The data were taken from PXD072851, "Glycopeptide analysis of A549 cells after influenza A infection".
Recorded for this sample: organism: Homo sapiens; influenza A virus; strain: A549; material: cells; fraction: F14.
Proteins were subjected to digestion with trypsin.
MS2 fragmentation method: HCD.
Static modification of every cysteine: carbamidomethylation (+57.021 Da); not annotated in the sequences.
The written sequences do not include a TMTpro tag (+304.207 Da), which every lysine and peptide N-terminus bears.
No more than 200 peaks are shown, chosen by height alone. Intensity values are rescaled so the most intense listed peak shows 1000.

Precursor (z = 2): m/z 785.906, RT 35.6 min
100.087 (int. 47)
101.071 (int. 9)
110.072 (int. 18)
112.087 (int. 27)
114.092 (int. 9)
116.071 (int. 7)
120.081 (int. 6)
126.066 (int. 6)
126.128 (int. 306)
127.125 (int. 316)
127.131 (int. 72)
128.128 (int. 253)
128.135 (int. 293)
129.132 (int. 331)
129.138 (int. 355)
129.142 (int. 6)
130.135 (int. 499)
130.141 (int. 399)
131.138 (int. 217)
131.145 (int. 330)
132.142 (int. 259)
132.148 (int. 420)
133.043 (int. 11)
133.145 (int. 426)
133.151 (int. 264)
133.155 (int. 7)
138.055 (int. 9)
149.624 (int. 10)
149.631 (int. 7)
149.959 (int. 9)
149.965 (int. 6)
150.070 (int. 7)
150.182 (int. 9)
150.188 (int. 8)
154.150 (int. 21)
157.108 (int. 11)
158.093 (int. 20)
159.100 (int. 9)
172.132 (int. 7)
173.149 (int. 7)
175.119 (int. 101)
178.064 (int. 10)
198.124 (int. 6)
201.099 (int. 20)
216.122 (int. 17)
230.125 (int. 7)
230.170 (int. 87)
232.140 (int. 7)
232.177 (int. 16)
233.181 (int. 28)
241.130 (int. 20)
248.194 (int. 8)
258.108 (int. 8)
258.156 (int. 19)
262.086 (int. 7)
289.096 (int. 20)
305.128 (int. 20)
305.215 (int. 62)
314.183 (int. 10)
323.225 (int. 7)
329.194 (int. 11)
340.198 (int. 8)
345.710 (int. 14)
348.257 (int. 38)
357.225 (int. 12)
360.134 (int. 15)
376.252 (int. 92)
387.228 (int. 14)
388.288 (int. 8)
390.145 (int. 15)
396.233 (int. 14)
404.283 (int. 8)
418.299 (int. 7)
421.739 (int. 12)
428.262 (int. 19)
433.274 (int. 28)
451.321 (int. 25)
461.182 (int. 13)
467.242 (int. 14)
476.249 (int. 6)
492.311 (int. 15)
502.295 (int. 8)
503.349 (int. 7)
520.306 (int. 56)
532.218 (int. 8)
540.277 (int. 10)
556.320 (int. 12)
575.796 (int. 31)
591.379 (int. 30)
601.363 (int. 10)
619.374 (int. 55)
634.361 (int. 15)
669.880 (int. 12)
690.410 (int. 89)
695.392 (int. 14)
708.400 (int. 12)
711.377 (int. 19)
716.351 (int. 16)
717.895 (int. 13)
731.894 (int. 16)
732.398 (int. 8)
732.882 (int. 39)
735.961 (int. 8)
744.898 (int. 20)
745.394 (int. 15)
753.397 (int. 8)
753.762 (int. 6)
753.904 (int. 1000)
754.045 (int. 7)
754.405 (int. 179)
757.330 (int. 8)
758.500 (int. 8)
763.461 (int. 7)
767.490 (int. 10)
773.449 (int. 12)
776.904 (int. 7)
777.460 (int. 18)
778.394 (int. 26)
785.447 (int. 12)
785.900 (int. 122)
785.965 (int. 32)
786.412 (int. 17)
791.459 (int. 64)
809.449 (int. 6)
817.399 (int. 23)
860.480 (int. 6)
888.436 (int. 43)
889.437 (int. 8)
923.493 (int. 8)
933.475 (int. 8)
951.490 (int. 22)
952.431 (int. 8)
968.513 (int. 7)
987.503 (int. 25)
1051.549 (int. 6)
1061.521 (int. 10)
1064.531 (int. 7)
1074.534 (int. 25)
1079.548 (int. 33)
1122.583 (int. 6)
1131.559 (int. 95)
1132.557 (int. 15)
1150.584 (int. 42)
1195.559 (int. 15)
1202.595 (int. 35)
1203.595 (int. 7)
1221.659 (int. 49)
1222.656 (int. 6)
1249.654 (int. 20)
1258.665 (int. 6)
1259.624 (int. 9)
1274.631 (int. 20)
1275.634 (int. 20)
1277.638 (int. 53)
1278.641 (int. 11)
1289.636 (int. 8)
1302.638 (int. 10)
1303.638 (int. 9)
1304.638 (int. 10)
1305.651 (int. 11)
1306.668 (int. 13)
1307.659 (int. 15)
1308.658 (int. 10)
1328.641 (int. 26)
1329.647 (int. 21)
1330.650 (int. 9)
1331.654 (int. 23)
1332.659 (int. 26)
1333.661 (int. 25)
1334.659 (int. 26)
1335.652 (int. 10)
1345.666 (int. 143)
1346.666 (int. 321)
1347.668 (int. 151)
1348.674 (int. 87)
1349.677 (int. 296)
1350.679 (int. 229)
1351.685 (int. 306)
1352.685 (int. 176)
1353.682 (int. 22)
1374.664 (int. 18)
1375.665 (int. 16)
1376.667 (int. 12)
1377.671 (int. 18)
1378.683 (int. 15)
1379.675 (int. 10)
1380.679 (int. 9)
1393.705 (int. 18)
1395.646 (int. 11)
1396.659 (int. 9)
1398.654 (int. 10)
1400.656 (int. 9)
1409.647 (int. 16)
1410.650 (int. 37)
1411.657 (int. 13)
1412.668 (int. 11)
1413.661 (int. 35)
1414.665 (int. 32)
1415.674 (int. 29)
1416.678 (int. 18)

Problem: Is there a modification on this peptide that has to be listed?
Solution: Affirmative: oxidation on M11.

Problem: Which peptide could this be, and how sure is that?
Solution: AGSVATCQAVM[+15.9949]R (prob. 0.99)

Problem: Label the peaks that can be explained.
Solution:
  101.071 Imm-Q
  112.087 Imm-R-NH3
  126.128 tag reporter
  127.125 tag reporter
  127.131 tag reporter
  128.128 tag reporter
  128.135 tag reporter
  129.132 tag reporter
  129.138 tag reporter
  129.142 tag reporter
  130.135 tag reporter
  130.141 tag reporter
  131.138 tag reporter
  131.145 tag reporter
  132.142 tag reporter
  132.148 tag reporter
  133.043 Imm-C(cam)
  133.145 tag reporter
  133.151 tag reporter
  133.155 tag reporter
  157.108 y1-H2O
  158.093 y1-NH3
  175.119 y1
  258.156 y2-CH4SO
  305.128 y2-NH3
  305.215 intact tag
  348.257 a1
  357.225 y3-CH4SO
  376.252 b1
  428.262 y4-CH4SO
  433.274 b2
  492.311 a3
  502.295 b3-H2O
  520.306 b3
  556.320 y5-CH4SO
  591.379 a4
  601.363 b4-H2O
  619.374 b4
  690.410 b5
  716.351 y6-CH4SO
  753.904 precursor-CH4SO^2
  754.405 precursor-CH4SO^2 isotope
  763.461 a6
  773.449 b6-H2O
  776.904 precursor-H2O^2
  785.900 precursor^2
  791.459 b6
  817.399 y7-CH4SO
  888.436 y8-CH4SO
  889.437 y8-CH4SO isotope
  923.493 a7
  933.475 b7-H2O
  951.490 b7
  952.431 y8
  987.503 y9-CH4SO
  1051.549 a8
  1074.534 y10-CH4SO
  1079.548 b8
  1122.583 a9
  1131.559 y11-CH4SO
  1132.557 y11-CH4SO isotope
  1150.584 b9
  1195.559 y11
  1221.659 a10
  1222.656 a10 isotope
  1249.654 b10

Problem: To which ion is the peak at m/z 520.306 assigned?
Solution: At m/z 520.306 the ion is b3, which denotes the first 3 residues (AGS), charge 1+.

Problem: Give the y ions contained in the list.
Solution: y1, y8 and y11.

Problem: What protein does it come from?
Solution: Pre-mRNA-processing factor 6 (PRPF6, O94906, Homo sapiens), residues 516 to 527.

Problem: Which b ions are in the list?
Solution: b1, b2, b3, b4, b5, b6, b7, b8, b9 and b10.